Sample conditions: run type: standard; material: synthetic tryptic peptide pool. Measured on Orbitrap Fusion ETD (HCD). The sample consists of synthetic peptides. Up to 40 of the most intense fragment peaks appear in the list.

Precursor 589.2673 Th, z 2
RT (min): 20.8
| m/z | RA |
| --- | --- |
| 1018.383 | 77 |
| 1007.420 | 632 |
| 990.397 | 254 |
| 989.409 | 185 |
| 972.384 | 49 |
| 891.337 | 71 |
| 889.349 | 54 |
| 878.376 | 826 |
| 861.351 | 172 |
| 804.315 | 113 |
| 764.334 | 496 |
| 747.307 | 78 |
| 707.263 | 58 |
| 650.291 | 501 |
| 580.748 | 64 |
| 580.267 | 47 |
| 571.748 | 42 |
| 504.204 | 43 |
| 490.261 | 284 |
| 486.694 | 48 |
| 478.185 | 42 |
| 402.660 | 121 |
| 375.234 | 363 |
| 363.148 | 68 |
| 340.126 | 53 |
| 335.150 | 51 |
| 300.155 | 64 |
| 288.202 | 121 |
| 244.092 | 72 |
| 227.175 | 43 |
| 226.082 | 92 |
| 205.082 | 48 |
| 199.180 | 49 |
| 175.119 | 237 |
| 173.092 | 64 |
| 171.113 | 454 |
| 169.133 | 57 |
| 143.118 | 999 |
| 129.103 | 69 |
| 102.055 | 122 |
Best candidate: GLENNC(+57.02)DSLR
Confidence: confident, 99%
Intensity explained: 83%
Cleavages seen: 8 of 9
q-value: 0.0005
Neutral mass: 1176.520 Da
Order not shown by the fragments: G1-L2
Labelled peaks: immonium E 102.06; a_2 143.12; b_2 171.11; y_1 175.12; int. EN-H2O 226.08; int. EN 244.09; y_2 288.20; b_3 300.16; y_3 375.23; y_4 490.26; p-NH3++ 580.75; y_5 650.29; y_6-NH3 747.31; y_6 764.33; y_7-NH3 861.35; y_7 878.38; y_8-H2O 989.41; y_8-NH3 990.40; y_8 1007.42